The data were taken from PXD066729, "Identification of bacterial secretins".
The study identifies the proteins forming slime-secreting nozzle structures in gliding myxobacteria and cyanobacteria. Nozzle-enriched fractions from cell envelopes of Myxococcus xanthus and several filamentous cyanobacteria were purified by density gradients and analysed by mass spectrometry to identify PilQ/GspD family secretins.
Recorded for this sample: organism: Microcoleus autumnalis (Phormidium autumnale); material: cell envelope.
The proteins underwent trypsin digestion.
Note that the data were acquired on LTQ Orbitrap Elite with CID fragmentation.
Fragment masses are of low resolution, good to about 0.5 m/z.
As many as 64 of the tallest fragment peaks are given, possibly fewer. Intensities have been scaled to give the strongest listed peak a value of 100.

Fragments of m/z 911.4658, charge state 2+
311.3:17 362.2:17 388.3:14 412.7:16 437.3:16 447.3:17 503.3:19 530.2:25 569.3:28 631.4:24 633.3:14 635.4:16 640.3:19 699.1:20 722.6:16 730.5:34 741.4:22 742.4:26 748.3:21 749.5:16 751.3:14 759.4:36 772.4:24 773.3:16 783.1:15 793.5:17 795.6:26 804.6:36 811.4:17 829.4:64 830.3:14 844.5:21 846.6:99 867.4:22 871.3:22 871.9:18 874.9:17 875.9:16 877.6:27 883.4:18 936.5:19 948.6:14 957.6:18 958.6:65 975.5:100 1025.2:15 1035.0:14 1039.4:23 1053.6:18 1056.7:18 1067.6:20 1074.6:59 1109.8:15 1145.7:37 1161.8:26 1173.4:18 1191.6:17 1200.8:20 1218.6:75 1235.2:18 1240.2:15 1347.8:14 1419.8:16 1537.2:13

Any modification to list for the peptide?
None to report.

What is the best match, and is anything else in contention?
  TIFLEGSVESQQDLQK 99%

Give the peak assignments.
- b3+, 362.2
- y3+, 388.3
- a4+, 447.3
- y4+, 503.3
- y5+, 631.4
- a6+, 633.3
- b7-H2O+, 730.5
- y6-H2O+, 741.4
- y6-NH3+, 742.4
- b7+, 748.3
- y6+, 759.4
- y14++, 804.6
- b8-H2O+ or y7-NH3+, 829.4
- y7+, 846.6
- y8-H2O+, 957.6
- b9-H2O+ or y8-NH3+, 958.6
- y8+, 975.5
- y9-H2O+, 1056.7
- y9+, 1074.6
- y10+, 1161.8
- b11+, 1191.6
- y11+, 1218.6
- y12+, 1347.8

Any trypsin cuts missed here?
None present.

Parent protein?
Protein transporter, outer bacterial membrane secretin (Secretin) family (MXAN_3106, Q1D7R4, Myxococcus xanthus), residues 189 to 204.

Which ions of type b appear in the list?
b3, b7 and b11.

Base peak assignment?
m/z 975.5 is due to y8+, that is, the last 8 residues (ESQQDLQK), charge 1+.